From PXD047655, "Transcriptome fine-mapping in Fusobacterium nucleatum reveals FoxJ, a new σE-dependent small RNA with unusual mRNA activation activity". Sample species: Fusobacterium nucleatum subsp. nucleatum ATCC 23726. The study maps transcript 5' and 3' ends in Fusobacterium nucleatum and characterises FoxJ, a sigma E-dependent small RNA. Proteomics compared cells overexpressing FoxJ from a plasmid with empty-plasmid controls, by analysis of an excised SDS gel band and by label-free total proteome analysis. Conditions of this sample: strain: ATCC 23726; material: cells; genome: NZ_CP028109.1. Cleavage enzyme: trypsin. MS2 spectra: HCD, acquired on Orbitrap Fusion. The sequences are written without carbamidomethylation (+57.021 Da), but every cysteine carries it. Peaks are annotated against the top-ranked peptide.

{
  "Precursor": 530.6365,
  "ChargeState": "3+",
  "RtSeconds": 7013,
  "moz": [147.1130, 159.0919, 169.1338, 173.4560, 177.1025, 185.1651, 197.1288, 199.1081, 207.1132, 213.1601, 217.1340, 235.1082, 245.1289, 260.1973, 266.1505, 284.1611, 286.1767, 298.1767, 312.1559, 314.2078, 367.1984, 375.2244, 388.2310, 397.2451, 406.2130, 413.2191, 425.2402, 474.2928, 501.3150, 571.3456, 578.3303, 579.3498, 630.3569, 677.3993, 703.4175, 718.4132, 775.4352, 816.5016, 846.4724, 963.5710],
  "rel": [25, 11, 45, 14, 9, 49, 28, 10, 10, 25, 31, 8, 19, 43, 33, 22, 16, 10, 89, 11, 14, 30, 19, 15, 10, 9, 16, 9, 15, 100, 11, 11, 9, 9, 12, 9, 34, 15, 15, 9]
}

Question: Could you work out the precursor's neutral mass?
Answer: In daltons, 1588.888, from (m/z − 1.00728) × 3.

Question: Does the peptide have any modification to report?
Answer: No, nothing to report.

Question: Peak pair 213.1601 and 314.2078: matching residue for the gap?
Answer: The spacing of 101.0477 matches threonine (T), whose residue mass is 101.0477.

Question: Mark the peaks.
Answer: 147.1130: y1, 260.1973: y2, 375.2244: y3, 474.2928: y4, 571.3456: y5, 286.1767: y5^2, 718.4132: y6, 775.4352: y7, 846.4724: y8, 213.1601: b2, 314.2078: b3, 579.3498: b6-H2O, 185.1651: a2, 169.1338: internal PV-CO, 197.1288: internal PV, 199.1081: internal TP, 207.1132: internal SF-CO, 217.1340: internal FP-CO, 235.1082: internal SF, 245.1289: internal FP, 266.1505: internal PVS-H2O, 284.1611: internal PVS, 298.1767: internal TPV, 312.1559: internal PVD, 425.2402: internal PVDL

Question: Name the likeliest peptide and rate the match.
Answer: VITPVSFAGFPVDLK [very strong, 99%]

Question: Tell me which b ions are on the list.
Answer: b2 and b3.

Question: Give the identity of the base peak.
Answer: The ion y5 accounts for m/z 571.3456: the last 5 residues (PVDLK), charge 1+.